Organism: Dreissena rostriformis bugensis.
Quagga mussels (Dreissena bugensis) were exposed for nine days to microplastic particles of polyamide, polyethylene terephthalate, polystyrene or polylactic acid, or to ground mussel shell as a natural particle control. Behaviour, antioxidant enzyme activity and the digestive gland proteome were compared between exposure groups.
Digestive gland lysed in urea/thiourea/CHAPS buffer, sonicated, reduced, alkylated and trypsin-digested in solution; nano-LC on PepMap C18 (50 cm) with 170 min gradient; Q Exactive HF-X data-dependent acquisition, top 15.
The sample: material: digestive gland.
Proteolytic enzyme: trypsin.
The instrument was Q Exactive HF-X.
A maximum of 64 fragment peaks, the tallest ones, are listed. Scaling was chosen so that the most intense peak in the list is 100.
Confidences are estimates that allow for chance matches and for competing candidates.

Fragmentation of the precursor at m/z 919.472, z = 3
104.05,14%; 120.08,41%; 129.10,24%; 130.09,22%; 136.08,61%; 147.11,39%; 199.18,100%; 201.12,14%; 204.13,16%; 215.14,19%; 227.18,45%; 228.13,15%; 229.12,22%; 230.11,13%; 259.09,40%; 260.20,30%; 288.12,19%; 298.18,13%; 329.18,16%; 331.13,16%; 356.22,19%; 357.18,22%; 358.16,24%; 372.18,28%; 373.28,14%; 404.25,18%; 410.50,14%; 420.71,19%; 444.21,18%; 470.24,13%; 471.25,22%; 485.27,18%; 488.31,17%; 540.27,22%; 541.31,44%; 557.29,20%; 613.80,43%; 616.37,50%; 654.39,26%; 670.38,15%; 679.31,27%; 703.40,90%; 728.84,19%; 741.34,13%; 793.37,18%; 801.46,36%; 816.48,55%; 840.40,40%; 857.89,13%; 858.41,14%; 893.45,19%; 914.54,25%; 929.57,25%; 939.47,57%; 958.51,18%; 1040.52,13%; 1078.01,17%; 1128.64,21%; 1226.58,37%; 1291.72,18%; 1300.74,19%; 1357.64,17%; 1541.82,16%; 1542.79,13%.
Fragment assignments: 147.11 -> y1, 260.20 -> y2, 373.28 -> y3, 488.31 -> y4, 616.37 -> y6, 703.40 -> y7, 816.48 -> y8, 929.57 -> y9, 1300.74 -> y12, 741.34 -> b7, 840.40 -> b8, 420.71 -> b8²⁺, 939.47 -> b9, 470.24 -> b9²⁺, 1040.52 -> b10, 1226.58 -> b12, 613.80 -> b12²⁺, 679.31 -> b13²⁺, 728.84 -> b14²⁺, 793.37 -> b15²⁺, 857.89 -> b16²⁺, 129.10 -> y1-H2O, 130.09 -> y1-NH3, 540.27 -> b11-H2O²⁺, 199.18 -> internal-LL-CO, 201.12 -> internal-VT, 215.14 -> internal-TI, 227.18 -> internal-LL, 229.12 -> internal-VE, 259.09 -> internal-EE, 288.12 -> internal-TGE, 329.18 -> internal-LSGA, 331.13 -> internal-SGAD, 356.22 -> internal-ELL, 357.18 -> internal-GADI, 358.16 -> internal-VEE, 372.18 -> internal-EEL, 471.25 -> internal-VEEL, 104.05 -> immonium M
Matches:
#1 HTIM(ox)AGNVVTGEMVEELLLSGADIIK - strong
Modified residues: oxidation on M4; Calculated mass: 2755.4136 Da; Cleavages seen: 17 of 25; Precursor neutral mass: 2755.394 Da